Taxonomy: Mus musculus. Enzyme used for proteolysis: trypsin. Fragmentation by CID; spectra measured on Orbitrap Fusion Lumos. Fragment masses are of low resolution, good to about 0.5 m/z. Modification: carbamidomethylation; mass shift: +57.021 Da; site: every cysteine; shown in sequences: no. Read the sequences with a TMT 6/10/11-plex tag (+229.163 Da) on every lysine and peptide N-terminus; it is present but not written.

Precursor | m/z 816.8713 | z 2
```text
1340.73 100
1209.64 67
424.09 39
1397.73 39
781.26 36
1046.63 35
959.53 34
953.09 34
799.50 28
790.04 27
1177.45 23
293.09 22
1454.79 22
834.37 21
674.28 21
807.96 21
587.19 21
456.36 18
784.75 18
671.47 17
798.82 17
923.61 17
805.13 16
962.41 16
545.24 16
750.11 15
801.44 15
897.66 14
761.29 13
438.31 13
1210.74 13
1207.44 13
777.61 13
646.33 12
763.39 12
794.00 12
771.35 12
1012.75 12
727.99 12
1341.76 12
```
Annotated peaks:
mz,ion
293.09,y3
424.09,y4
587.19,y5
674.28,y6
834.37,y7
962.41,y8
1177.45,y10
456.36,b2
671.47,b4
799.50,b5
959.53,b6
1046.63,b7
1209.64,b8
1340.73,b9
1397.73,b10
1454.79,b11
438.31,b2-H2O
807.96,prec-H2O(2+)
1210.74,b8 M+1
1341.76,b9 M+1
Assignment: LLSQQCSYMGGC (very strong, 99%)
Mods: only the fixed ones; Elemental formula: C64[13C]4H110N17[15N]O22S3; Monoisotopic mass: 1631.7309 Da; Precursor error: -1.7 ppm; Explained intensity: 63%; Bonds covered: 9 of 11; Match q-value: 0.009; Protein match: Sarcalumenin (Srl, Q7TQ48); Protein positions: 414-425; Specificity: one end was not made by the enzyme